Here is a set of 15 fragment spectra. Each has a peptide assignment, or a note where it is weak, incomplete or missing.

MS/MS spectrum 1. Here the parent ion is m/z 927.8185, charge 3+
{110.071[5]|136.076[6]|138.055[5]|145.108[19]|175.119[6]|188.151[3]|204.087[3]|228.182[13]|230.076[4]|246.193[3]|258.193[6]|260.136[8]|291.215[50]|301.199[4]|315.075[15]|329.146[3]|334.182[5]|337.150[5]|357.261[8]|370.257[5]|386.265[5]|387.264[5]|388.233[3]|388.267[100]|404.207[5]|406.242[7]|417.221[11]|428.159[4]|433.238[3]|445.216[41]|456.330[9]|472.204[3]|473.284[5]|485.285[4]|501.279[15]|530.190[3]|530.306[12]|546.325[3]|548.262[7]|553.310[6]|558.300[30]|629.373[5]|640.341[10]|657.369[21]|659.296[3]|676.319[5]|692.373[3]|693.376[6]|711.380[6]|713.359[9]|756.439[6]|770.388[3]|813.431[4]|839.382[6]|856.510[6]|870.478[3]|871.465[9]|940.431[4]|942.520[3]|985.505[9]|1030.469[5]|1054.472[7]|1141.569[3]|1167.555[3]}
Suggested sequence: (itraq4)-N(deam)GQLVVDNLEINTYQC(cam)K(itraq4)DPK(itraq4)
ID confidence: good
PTMs: an iTRAQ 4-plex tag on the N-terminus, deamidation on N1, carbamidomethylation on C16, an iTRAQ 4-plex tag on K17 and an iTRAQ 4-plex tag on K20
Matched intensity: 62%
Protein: Glyceraldehyde-3-phosphate dehydrogenase, testis-specific (Gapdhs, Q64467)
Residues: 167-186
Measured neutral mass: 2780.434 Da
Fragment ions:
- 291.215: y1
- 388.267: y2
- 260.136: b1
- 445.216: b3
- 558.300: b4
- 657.369: b5
- 756.439: b6
- 871.465: b7
- 985.505: b8
- 370.257: y2-H2O
- 485.285: y3-H2O
- 640.341: b5-NH3
- 417.221: a3
- 530.306: a4
- 629.373: a5
- 230.076: internal DN
- 329.146: internal VDN
- 388.233: internal K(itraq4)D
- 433.238: internal C(cam)K(itraq4)
- 472.204: internal DNLE
- 548.262: internal C(cam)K(itraq4)D
- 676.319: internal QC(cam)K(itraq4)D
- 136.076: Imm-Y
- 145.108: intact tag

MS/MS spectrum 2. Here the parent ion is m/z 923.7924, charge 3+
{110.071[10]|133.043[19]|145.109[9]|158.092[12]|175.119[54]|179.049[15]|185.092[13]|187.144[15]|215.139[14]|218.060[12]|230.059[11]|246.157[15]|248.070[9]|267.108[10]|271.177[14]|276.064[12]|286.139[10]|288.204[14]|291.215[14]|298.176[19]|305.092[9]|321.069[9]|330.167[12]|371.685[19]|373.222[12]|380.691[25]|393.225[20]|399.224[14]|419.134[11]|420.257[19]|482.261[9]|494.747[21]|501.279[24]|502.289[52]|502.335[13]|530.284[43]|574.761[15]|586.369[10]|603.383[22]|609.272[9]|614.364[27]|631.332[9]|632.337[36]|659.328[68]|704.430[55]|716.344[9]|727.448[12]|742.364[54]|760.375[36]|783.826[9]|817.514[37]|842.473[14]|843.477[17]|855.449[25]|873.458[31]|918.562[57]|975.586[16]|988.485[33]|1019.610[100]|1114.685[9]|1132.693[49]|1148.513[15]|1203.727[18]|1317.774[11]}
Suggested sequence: (itraq4)-TFHETLN(deam)C(cam)C(cam)GSNALTTLTTTILR
ID confidence: firm
PTMs: an iTRAQ 4-plex tag on the N-terminus, deamidation on N7, carbamidomethylation on C8 and carbamidomethylation on C9
Matched intensity: 78%
Protein: CD81 antigen (Cd81, P35762)
Residues: 149-171
Measured neutral mass: 2768.355 Da
Fragment ions:
- 175.119: y1
- 288.204: y2
- 502.335: y4
- 603.383: y5
- 704.430: y6
- 817.514: y7
- 918.562: y8
- 1019.610: y9
- 1132.693: y10
- 1203.727: y11
- 1317.774: y12
- 246.157: b1
- 393.225: b2
- 530.284: b3
- 659.328: b4
- 330.167: b4^2
- 760.375: b5
- 380.691: b5^2
- 873.458: b6
- 988.485: b7
- 494.747: b7^2
- 1148.513: b8
- 574.761: b8^2
- 783.826: b12^2
- 158.092: y1-NH3
- 271.177: y2-NH3
- 1114.685: y10-H2O
- 742.364: b5-H2O
- 371.685: b5-H2O^2
- 855.449: b6-H2O
- 502.289: a3
- 631.332: a4
- 187.144: internal TL-CO
- 215.139: internal TL
- 218.060: internal C(cam)G
- 248.070: internal N(deam)C(cam)-CO
- 267.108: internal HE
- 276.064: internal N(deam)C(cam)
- 305.092: internal C(cam)GS
- 321.069: internal C(cam)C(cam)
- 419.134: internal C(cam)GSN
- 110.071: Imm-H
- 133.043: Imm-C(cam)
- 145.109: intact tag

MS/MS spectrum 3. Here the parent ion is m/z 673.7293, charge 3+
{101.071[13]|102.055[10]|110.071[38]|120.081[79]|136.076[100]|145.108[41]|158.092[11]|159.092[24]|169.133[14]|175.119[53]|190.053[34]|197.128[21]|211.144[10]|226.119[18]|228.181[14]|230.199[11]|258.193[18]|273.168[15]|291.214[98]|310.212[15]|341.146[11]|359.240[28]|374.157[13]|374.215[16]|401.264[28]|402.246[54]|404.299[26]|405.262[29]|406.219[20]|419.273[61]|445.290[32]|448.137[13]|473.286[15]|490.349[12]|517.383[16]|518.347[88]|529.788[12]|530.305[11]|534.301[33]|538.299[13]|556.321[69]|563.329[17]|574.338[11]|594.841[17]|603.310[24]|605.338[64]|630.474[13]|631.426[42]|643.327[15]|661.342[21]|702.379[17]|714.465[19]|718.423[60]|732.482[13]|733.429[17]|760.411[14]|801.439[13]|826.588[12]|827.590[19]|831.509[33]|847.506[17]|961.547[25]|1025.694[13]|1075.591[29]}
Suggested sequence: (itraq4)-IFLLTN(deam)NNLLLADQK(itraq4)
ID confidence: good
PTMs: an iTRAQ 4-plex tag on the N-terminus, deamidation on N6 and an iTRAQ 4-plex tag on K15
Matched intensity: 49%
Protein: Unconventional myosin-Ib (Myo1b, P46735)
Residues: 978-992
Measured neutral mass: 2018.166 Da
Fragment ions:
- 291.214: y1
- 419.273: y2
- 534.301: y3
- 605.338: y4
- 718.423: y5
- 831.509: y6
- 258.193: b1
- 405.262: b2
- 518.347: b3
- 631.426: b4
- 732.482: b5
- 847.506: b6
- 961.547: b7
- 1075.591: b8
- 401.264: y2-H2O
- 402.246: y2-NH3
- 714.465: b5-H2O
- 230.199: a1
- 490.349: a3
- 101.071: Imm-Q
- 120.081: Imm-F
- 145.108: intact tag

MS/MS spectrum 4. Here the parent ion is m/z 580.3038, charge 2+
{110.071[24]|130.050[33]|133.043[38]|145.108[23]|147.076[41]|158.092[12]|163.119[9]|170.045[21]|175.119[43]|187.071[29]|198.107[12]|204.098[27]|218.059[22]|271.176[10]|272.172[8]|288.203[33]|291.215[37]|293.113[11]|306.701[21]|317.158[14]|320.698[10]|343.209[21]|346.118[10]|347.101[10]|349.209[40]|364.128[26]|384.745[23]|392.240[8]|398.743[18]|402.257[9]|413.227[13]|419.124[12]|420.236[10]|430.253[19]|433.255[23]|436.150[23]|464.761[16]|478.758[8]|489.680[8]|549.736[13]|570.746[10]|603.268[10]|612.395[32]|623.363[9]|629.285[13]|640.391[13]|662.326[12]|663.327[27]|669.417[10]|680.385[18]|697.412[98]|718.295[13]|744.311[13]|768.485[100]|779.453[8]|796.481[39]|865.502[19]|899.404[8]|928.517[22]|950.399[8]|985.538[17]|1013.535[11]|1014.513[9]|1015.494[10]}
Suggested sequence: (itraq4)-REPIGVC(cam)GQ
ID confidence: firm
PTMs: an iTRAQ 4-plex tag on the N-terminus and carbamidomethylation on C7
Matched intensity: 54%
Measured neutral mass: 1158.593 Da
Peptide ends: one end was not made by the enzyme
Fragment ions:
- 147.076: y1
- 204.098: y2
- 364.128: y3
- 430.253: b2
- 640.391: b4
- 320.698: b4^2
- 697.412: b5
- 349.209: b5^2
- 796.481: b6
- 398.743: b6^2
- 478.758: b7^2
- 1013.535: b8
- 130.050: y1-NH3
- 187.071: y2-NH3
- 346.118: y3-H2O
- 347.101: y3-NH3
- 413.227: b2-NH3
- 623.363: b4-NH3
- 680.385: b5-NH3
- 779.453: b6-NH3
- 402.257: a2
- 612.395: a4
- 669.417: a5
- 768.485: a6
- 985.538: a8
- 133.043: Imm-C(cam)
- 145.108: intact tag

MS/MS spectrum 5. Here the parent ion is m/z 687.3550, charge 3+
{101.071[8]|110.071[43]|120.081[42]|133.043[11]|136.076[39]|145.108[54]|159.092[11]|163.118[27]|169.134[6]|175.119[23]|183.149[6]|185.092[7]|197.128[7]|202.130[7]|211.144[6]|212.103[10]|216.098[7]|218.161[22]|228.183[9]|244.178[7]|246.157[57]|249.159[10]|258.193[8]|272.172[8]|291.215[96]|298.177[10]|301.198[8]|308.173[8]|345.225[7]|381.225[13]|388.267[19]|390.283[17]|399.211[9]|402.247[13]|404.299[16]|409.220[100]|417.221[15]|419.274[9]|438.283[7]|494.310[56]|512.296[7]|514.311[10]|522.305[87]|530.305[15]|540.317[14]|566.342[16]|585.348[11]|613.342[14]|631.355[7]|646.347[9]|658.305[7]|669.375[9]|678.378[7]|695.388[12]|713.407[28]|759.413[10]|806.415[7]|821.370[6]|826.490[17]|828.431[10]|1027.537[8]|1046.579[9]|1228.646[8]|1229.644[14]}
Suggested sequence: (itraq4)-GNTLTQC(cam)LGFQEFQK(itraq4) picked at isotope +1
ID confidence: firm
PTMs: an iTRAQ 4-plex tag on the N-terminus, carbamidomethylation on C7 and an iTRAQ 4-plex tag on K15
Matched intensity: 30%
Protein: Spectrin beta chain, erythrocytic (Sptb, P15508)
Residues: 1153-1167
Measured neutral mass: 2059.043 Da (M+1 peak)
Fragment ions:
- 291.215: y1
- 419.274: y2
- 566.342: y3
- 695.388: y4
- 1027.537: y7
- 202.130: b1
- 417.221: b3
- 530.305: b4
- 631.355: b5
- 759.413: b6
- 402.247: y2-NH3
- 806.415: y5-NH3
- 399.211: b3-H2O
- 512.296: b4-H2O
- 613.342: b5-H2O
- 101.071: Imm-Q
- 120.081: Imm-F
- 133.043: Imm-C(cam)
- 145.108: intact tag

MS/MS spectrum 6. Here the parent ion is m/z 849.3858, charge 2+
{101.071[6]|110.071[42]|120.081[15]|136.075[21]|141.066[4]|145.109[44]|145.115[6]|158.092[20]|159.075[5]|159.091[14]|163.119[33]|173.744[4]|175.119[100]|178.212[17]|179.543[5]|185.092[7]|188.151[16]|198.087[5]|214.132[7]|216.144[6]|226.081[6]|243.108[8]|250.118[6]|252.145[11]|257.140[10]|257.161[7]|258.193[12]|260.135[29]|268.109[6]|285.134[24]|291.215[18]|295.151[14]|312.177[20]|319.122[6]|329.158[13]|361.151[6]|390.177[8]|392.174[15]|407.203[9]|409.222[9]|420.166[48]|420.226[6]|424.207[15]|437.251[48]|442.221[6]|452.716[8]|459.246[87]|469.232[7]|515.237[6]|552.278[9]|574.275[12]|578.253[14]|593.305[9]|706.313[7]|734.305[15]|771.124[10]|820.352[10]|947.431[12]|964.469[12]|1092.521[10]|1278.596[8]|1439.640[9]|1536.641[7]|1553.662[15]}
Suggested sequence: (itraq4)-N(deam)C(cam)WQNYLDFHR
ID confidence: firm
PTMs: an iTRAQ 4-plex tag on the N-terminus, deamidation on N1 and carbamidomethylation on C2
Matched intensity: 61%
Protein: Cytochrome c oxidase subunit 6B1 (Cox6b1, P56391)
Residues: 29-39
Measured neutral mass: 1696.757 Da
Fragment ions:
- 175.119: y1
- 312.177: y2
- 459.246: y3
- 574.275: y4
- 964.469: y7
- 1092.521: y8
- 1278.596: y9
- 260.135: b1
- 420.166: b2
- 734.305: b4
- 158.092: y1-NH3
- 295.151: y2-NH3
- 442.221: y3-NH3
- 947.431: y7-NH3
- 392.174: a2
- 578.253: a3
- 706.313: a4
- 243.108: internal QN
- 257.140: internal FH-CO
- 285.134: internal FH
- 101.071: Imm-Q
- 110.071: Imm-H
- 120.081: Imm-F
- 136.075: Imm-Y
- 159.091: Imm-W
- 145.109: intact tag

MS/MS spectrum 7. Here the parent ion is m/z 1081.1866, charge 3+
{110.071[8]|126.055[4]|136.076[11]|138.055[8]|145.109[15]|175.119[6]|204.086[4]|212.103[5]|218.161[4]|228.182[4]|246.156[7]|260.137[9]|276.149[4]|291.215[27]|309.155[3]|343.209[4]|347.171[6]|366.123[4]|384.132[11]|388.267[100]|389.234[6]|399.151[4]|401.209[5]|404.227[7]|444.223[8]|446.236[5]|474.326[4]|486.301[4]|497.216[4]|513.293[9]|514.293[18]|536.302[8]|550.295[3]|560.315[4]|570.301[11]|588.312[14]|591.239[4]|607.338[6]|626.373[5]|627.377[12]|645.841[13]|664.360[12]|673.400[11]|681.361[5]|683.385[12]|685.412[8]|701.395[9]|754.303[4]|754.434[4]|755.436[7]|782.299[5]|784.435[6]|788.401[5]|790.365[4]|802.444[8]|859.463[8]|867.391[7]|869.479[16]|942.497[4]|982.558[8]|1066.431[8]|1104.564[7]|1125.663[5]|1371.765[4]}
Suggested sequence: (itraq4)-TTGPSLTGTSGPPGGYPN(deam)GEGYYLHMDPK(itraq4) picked at isotope +1
ID confidence: fair
Also possible: (itraq4)-TTGPSLTGTSGPPGGYPNGEGYYLHMDPK(itraq4) picked at isotope +2 [speculative]
The 1 Da shift has two readings: isotope or deamidation.
Measured neutral mass: 3240.538 Da (M+1 peak)
Fragment ions, assuming the first:
- 291.215: y1
- 388.267: y2
- 246.156: b1
- 404.227: b3
- 588.312: b5
- 701.395: b6
- 802.444: b7
- 859.463: b8
- 1104.564: b11
- 309.155: y4-NH3^2
- 570.301: b5-H2O
- 683.385: b6-H2O
- 784.435: b7-H2O
- 942.497: b9-H2O
- 218.161: a1
- 560.315: a5
- 673.400: a6
- 212.103: internal PGG
- 384.132: internal HMD
- 399.151: internal PN(deam)GE
- 497.216: internal LHMD
- 110.071: Imm-H
- 136.076: Imm-Y
- 145.109: intact tag

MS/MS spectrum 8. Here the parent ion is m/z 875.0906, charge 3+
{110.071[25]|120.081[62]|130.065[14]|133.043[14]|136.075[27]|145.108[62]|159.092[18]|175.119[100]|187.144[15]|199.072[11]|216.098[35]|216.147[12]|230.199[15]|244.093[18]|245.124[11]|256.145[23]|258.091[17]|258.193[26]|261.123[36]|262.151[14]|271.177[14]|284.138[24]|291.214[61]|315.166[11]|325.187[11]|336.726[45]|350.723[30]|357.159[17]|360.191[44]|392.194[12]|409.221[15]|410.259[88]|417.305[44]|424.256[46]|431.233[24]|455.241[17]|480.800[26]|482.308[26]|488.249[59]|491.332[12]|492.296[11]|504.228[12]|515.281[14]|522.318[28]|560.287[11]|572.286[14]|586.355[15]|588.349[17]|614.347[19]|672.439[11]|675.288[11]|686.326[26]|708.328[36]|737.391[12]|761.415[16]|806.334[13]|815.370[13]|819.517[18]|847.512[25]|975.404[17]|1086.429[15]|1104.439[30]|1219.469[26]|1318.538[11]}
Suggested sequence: (itraq4)-K(itraq4)PWFLTNEVDEC(cam)ENYFSR picked at isotope +1
ID confidence: firm
PTMs: an iTRAQ 4-plex tag on the N-terminus, an iTRAQ 4-plex tag on K1 and carbamidomethylation on C12
Matched intensity: 46%
Protein: NAD-capped RNA hydrolase NUDT12 (Nudt12, Q9DCN1)
Residues: 106-123
Measured neutral mass: 2622.250 Da (M+1 peak)
Fragment ions:
- 175.119: y1
- 262.151: y2
- 409.221: y3
- 572.286: y4
- 686.326: y5
- 815.370: y6
- 975.404: y7
- 1104.439: y8
- 1219.469: y9
- 1318.538: y10
- 417.305: b1
- 350.723: b3^2
- 847.512: b4
- 424.256: b4^2
- 480.800: b5^2
- 588.349: b7^2
- 245.124: y2-NH3
- 392.194: y3-NH3
- 1086.429: y8-H2O
- 522.318: b6-H2O^2
- 672.439: a3
- 819.517: a4
- 120.081: Imm-F
- 133.043: Imm-C(cam)
- 136.075: Imm-Y
- 159.092: Imm-W
- 145.108: intact tag

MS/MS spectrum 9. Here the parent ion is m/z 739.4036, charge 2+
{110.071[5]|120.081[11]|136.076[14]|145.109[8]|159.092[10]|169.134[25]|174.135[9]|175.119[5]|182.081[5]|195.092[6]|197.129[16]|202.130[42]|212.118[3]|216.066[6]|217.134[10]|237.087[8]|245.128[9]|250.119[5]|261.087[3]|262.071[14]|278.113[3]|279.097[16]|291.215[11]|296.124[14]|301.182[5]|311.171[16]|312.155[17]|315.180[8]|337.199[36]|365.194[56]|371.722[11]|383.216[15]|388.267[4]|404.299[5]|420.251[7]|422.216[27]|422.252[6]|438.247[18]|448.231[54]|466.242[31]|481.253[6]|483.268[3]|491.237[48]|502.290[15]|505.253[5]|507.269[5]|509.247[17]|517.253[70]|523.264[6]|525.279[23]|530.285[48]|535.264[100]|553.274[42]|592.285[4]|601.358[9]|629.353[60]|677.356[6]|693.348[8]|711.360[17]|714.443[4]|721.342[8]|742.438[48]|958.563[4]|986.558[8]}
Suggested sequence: (itraq4)-THFVLPFPVNY
ID confidence: firm
PTMs: an iTRAQ 4-plex tag on the N-terminus
Matched intensity: 28%
Protein: Presequence protease, mitochondrial (Pitrm1, Q8K411)
Residues: 854-864
Measured neutral mass: 1476.793 Da
Peptide ends: one end was not made by the enzyme
Fragment ions:
- 182.081: y1
- 296.124: y2
- 383.216: b2
- 530.285: b3
- 629.353: b4
- 742.438: b5
- 371.722: b5^2
- 420.251: b6^2
- 986.558: b7
- 278.113: y2-H2O
- 279.097: y2-NH3
- 502.290: a3
- 601.358: a4
- 714.443: a5
- 958.563: a7
- 311.171: internal PVN
- 110.071: Imm-H
- 120.081: Imm-F
- 136.076: Imm-Y
- 145.109: intact tag

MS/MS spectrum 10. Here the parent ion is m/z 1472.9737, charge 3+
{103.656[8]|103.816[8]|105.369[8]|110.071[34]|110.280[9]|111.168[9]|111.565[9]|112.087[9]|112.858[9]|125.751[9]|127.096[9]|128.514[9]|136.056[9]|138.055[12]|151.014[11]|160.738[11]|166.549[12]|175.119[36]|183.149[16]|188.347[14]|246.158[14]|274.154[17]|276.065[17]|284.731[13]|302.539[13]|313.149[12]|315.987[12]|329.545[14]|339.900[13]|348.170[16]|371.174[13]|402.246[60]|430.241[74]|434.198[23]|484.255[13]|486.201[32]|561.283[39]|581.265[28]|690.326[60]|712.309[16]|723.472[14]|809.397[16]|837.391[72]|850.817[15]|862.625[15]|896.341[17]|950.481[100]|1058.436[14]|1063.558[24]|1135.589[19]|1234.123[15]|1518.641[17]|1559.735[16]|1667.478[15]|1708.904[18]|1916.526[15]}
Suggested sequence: (itraq4)-EGVMEFLLANHPLDC(cam)PIC(cam)DQGGEC(cam)DLQDQSMMFGSDR picked at isotope +1
ID confidence: good
PTMs: an iTRAQ 4-plex tag on the N-terminus, carbamidomethylation on C15, carbamidomethylation on C18 and carbamidomethylation on C24
Matched intensity: 60%
Protein: NADH-ubiquinone oxidoreductase 75 kDa subunit, mitochondrial (Ndufs1, Q91VD9)
Residues: 114-150
Measured neutral mass: 4415.899 Da (M+1 peak)
Fragment ions:
- 175.119: y1
- 434.198: y4
- 581.265: y5
- 712.309: y6
- 1058.436: y9
- 274.154: b1
- 430.241: b3
- 561.283: b4
- 690.326: b5
- 837.391: b6
- 950.481: b7
- 1063.558: b8
- 246.158: a1
- 402.246: a3
- 809.397: a6
- 276.065: internal DC(cam)
- 371.174: internal C(cam)PI
- 486.201: internal PLDC(cam)
- 110.071: Imm-H
- 112.087: Imm-R-NH3

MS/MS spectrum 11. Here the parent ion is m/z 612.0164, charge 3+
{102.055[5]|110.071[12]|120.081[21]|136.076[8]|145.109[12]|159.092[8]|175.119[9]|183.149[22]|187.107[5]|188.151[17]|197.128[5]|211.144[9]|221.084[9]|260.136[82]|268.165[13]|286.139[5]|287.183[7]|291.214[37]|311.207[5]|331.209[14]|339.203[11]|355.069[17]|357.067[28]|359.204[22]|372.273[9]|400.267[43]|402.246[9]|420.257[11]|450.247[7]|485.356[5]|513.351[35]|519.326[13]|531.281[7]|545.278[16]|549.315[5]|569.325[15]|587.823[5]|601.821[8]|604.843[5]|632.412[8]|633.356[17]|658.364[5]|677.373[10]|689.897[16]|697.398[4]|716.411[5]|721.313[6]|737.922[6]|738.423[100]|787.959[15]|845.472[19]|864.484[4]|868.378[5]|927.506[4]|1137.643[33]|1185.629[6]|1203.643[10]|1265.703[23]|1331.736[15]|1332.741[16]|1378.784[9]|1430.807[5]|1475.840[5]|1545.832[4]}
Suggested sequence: no confident match
Measured neutral mass: 1833.027 Da

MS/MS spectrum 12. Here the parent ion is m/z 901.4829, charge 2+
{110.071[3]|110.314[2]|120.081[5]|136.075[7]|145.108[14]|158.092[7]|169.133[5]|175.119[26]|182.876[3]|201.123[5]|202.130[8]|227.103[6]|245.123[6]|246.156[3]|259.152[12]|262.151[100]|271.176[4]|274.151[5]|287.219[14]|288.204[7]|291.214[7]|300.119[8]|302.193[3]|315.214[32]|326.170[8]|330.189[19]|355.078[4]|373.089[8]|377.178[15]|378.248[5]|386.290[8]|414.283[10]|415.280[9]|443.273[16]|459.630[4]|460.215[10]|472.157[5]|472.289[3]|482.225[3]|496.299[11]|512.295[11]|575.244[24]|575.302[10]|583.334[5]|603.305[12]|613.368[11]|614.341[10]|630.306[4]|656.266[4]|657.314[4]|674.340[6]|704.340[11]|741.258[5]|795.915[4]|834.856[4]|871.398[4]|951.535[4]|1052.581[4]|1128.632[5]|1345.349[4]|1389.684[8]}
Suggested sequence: (itraq4)-NALC(cam)APEVISLIN(deam)SR
ID confidence: good
PTMs: an iTRAQ 4-plex tag on the N-terminus, carbamidomethylation on C4 and deamidation on N13
Matched intensity: 46%
Protein: FAS-associated factor 2 (Faf2, Q3TDN2)
Residues: 191-205
Measured neutral mass: 1800.951 Da
Fragment ions:
- 175.119: y1
- 262.151: y2
- 377.178: y3
- 1128.632: y10
- 259.152: b1
- 330.189: b2
- 443.273: b3
- 603.305: b4
- 674.340: b5
- 158.092: y1-NH3
- 245.123: y2-NH3
- 657.314: b5-NH3
- 302.193: a2
- 415.280: a3
- 201.123: internal IS
- 227.103: internal PE
- 326.170: internal PEV
- 145.108: intact tag

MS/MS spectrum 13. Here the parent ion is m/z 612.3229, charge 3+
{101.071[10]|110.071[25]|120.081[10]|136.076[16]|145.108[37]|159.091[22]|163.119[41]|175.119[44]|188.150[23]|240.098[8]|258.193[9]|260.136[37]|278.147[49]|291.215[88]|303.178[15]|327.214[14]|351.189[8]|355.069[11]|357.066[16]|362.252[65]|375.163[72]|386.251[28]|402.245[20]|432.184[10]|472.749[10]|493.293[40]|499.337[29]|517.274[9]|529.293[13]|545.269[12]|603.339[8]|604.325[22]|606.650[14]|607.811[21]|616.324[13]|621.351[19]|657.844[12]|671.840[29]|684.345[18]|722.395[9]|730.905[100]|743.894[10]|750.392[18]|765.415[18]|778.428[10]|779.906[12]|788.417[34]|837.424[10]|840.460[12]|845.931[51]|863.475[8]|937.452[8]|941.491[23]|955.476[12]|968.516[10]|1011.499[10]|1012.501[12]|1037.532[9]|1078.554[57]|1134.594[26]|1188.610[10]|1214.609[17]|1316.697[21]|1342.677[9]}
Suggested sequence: (itraq4)-DN(deam)GIRPSSLEQMAK(itraq4)
ID confidence: firm
PTMs: an iTRAQ 4-plex tag on the N-terminus, deamidation on N2 and an iTRAQ 4-plex tag on K14
Matched intensity: 53%
Protein: Trifunctional enzyme subunit beta, mitochondrial (Hadhb, Q99JY0)
Residues: 279-292
Measured neutral mass: 1833.947 Da
Fragment ions:
- 291.215: y1
- 362.252: y2
- 493.293: y3
- 621.351: y4
- 750.392: y5
- 863.475: y6
- 1037.532: y8
- 1134.594: y9
- 730.905: y12^2
- 788.417: y13^2
- 260.136: b1
- 375.163: b2
- 432.184: b3
- 545.269: b4
- 351.189: b5^2
- 1214.609: b10
- 607.811: b10^2
- 1342.677: b11
- 671.840: b11^2
- 603.339: y4-H2O
- 604.325: y4-NH3
- 722.395: y12-NH3^2
- 779.906: y13-NH3^2
- 684.345: b5-NH3
- 517.274: a4
- 606.650: precursor-NH3^3
- 327.214: internal GIR
- 101.071: Imm-Q
- 145.108: intact tag

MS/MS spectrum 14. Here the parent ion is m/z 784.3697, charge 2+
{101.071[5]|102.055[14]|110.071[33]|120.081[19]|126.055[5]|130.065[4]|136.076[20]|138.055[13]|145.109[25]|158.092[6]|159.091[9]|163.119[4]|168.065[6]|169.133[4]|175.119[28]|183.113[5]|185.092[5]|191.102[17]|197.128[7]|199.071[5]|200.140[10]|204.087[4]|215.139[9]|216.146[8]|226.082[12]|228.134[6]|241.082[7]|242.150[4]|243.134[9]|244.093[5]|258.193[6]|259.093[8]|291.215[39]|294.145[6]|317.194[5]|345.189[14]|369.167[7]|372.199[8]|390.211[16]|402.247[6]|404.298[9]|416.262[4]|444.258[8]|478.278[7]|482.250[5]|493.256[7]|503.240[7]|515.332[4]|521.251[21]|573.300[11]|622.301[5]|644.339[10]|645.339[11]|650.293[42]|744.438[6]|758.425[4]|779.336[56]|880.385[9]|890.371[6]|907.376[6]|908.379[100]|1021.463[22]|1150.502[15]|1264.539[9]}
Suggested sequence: (itraq4)-GSTMEEELENITA
ID confidence: firm
PTMs: an iTRAQ 4-plex tag on the N-terminus
Matched intensity: 47%
Protein: Cytosolic phospholipase A2 (Pla2g4a, P47713)
Residues: 414-426
Measured neutral mass: 1566.725 Da
Peptide ends: one end was not made by the enzyme
Fragment ions:
- 191.102: y2
- 390.211: b3
- 521.251: b4
- 650.293: b5
- 779.336: b6
- 908.379: b7
- 1021.463: b8
- 1150.502: b9
- 1264.539: b10
- 372.199: b3-H2O
- 503.240: b4-H2O
- 890.371: b7-H2O
- 493.256: a4
- 622.301: a5
- 880.385: a7
- 102.055: Imm-E
- 145.109: intact tag

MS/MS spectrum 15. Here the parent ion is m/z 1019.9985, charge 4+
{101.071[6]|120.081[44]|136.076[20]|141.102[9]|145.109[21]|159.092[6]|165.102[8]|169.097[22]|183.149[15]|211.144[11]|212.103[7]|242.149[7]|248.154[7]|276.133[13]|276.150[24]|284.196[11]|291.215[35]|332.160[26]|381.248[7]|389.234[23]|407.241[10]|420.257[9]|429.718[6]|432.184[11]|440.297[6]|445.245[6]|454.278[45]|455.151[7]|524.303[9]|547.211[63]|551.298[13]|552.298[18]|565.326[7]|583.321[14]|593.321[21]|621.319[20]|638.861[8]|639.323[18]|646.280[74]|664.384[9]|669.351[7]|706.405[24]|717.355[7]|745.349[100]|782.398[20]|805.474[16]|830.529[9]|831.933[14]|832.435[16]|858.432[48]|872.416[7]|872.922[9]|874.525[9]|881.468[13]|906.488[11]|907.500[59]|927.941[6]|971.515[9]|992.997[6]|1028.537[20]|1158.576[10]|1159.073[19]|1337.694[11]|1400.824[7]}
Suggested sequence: (itraq4)-DGDDVVIIGLFQGDGDPAYLQYQDAANNLREDYK(itraq4) picked at isotope +1
ID confidence: good
PTMs: an iTRAQ 4-plex tag on the N-terminus and an iTRAQ 4-plex tag on K34
Matched intensity: 63%
Protein: Protein disulfide-isomerase A4 (Pdia4, P08003)
Residues: 295-328
Measured neutral mass: 4075.965 Da (M+1 peak)
Fragment ions:
- 291.215: y1
- 454.278: y2
- 1337.694: y10
- 669.351: y10^2
- 872.416: y13^2
- 992.997: y15^2
- 1158.576: y18^2
- 432.184: b3
- 547.211: b4
- 646.280: b5
- 745.349: b6
- 858.432: b7
- 971.515: b8
- 1028.537: b9
- 551.298: y3-H2O
- 276.150: y3-H2O^2
- 927.941: y14-NH3^2
- 717.355: a6
- 141.102: internal PA-CO
- 169.097: internal PA
- 242.149: internal LQ
- 276.133: internal FQ
- 284.196: internal IIG
- 332.160: internal PAY
- 445.245: internal PAYL
- 101.071: Imm-Q
- 120.081: Imm-F
- 136.076: Imm-Y
- 145.109: intact tag
- 552.298: y3-H2O+i
- 872.922: y13^2+i
- 1159.073: y18^2+i

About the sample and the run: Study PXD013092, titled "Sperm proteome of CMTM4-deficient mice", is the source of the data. Material from Mus musculus was analysed. Recorded for this sample: material: sperm; itraq mix: Cmtm4 knockout and wild type. The protein sample was treated with trypsin for digestion. The spectra were recorded on Q Exactive.